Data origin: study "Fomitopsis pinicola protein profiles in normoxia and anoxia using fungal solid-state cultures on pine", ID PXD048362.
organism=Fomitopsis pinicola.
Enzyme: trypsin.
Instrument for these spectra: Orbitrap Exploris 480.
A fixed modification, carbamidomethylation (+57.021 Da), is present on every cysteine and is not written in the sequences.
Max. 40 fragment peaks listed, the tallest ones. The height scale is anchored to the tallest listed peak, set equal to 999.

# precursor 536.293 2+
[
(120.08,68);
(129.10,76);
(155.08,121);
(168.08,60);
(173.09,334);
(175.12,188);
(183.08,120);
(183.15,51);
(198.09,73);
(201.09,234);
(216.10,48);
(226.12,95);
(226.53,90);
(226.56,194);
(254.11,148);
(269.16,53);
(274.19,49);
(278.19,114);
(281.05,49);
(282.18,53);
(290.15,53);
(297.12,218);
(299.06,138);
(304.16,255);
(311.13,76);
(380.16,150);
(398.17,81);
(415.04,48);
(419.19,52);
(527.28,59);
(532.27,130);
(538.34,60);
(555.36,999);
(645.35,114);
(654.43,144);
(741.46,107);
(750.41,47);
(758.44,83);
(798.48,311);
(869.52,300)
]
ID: QGQLIIDER (almost certain)
Elemental formula: C45H78N14O16
Bond coverage: 6 of 8
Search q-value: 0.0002
From protein: Jacalin-type lectin domain-containing protein (FOMPIDRAFT_1044812, S8EMT5)
Location: 28-36
Order not fixed by the main ion series: Q1-Q3
Peak annotations:
y2: 304.16
b3-NH3: 297.12
y1: 175.12
y4: 532.27
y5: 645.35
y6: 758.44
b2-H2O: 168.08
precursor-H2O^2: 527.28
y3: 419.19
b7-H2O: 750.41
Probable second peptide in the scan: EAAGSVPLAVR [z=2] - b2 201.09, y2 274.19, y5 555.36, y6 654.43, y7 741.46, y8 798.48, y9 869.52